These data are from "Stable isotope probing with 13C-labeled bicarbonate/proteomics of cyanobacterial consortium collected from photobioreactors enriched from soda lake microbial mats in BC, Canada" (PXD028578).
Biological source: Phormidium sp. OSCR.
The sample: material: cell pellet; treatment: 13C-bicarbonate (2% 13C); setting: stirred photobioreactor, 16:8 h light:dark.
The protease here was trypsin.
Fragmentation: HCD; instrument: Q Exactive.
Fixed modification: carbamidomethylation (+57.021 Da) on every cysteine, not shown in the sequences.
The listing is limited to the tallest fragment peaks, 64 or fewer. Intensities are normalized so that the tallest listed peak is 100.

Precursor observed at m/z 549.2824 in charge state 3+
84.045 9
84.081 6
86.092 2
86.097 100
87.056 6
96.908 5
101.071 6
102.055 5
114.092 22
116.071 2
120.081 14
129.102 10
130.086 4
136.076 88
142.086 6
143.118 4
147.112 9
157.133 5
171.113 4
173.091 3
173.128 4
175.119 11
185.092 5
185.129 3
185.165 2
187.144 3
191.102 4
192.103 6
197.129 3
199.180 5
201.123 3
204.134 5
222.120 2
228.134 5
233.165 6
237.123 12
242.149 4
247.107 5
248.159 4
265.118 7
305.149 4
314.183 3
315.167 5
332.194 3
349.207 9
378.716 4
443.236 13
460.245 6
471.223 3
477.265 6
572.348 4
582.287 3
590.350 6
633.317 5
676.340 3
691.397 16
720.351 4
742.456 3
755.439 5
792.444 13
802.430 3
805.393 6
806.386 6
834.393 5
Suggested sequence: QDAITAVINSSDVQGK [90%]
Elemental formula: C68H116N20O27; Calculated monoisotopic mass: 1644.8319 Da; Precursor error: -3.9 ppm; Protein match: Allophycocyanin beta subunit apoprotein (Osc7112_3248, K9VI63); Residues: 2-17
Identified fragments: 84.045 imm(Q-NH3), 84.081 imm(K-NH3), 86.097 imm(L/I), 87.056 imm(N), 101.071 a1, 129.102 y1-H2O, 130.086 y1-NH3, 147.112 y1, 204.134 y2, 314.183 y3-H2O, 315.167 y3-NH3, 332.194 y3, 582.287 b6-H2O, 633.317 y6, 720.351 y7, 834.393 y8